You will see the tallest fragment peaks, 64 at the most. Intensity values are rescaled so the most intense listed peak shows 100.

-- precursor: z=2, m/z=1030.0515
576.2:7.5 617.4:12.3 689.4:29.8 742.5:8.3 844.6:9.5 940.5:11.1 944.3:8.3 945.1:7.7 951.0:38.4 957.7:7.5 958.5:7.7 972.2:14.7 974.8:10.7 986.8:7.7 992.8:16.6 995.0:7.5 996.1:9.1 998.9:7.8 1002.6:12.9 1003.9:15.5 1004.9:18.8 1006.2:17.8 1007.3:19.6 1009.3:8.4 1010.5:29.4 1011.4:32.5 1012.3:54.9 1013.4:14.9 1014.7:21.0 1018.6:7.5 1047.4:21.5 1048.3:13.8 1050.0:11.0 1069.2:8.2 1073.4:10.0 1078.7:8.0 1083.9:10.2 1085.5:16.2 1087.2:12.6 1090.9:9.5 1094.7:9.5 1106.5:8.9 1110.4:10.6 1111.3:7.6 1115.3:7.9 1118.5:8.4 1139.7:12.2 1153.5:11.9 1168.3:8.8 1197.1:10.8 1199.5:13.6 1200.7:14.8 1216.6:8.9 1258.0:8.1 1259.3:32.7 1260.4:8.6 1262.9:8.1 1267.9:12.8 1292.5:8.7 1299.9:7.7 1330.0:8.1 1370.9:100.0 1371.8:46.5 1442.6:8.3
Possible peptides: {"GLEEFIPSLETLILTNNR": "probable"}
Modified residues: none | Elemental formula: C92H151N23O30 | Precursor mass error: -5.5 ppm | Explained intensity: 23% | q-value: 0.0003 | Protein match: U2A'/phosphoprotein 32 family A C-terminal domain-containing protein (CHLRE_16g679600v5, A0A2K3CV63) | Location: 96-113 | Precursor neutral mass: 2058.088 Da
Peaks accounted for: 617.4 (y5), 1370.9 (y12), 742.5 (y13++), 576.2 (b5), 689.4 (b6), 986.8 (b9), 1216.6 (b11), 958.5 (a9), 1371.8 (y12 M+1)

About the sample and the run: Organism(s): Chlamydomonas reinhardtii. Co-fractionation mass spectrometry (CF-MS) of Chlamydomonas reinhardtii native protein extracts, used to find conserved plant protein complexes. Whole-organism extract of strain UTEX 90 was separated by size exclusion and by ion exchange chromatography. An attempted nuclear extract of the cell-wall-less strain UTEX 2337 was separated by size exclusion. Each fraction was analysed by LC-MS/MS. Sample conditions: run type: fraction series; strain: UTEX 2337 (cell wall-less); material: whole cells; extract: nuclear extract (CelLytic PN kit); method: size exclusion fractionation (BioSep-SEC-s4000), Orbitrap Fusion; fraction: 34. The digesting enzyme was trypsin. Fragments were measured at unit resolution, so match them within 0.5 m/z.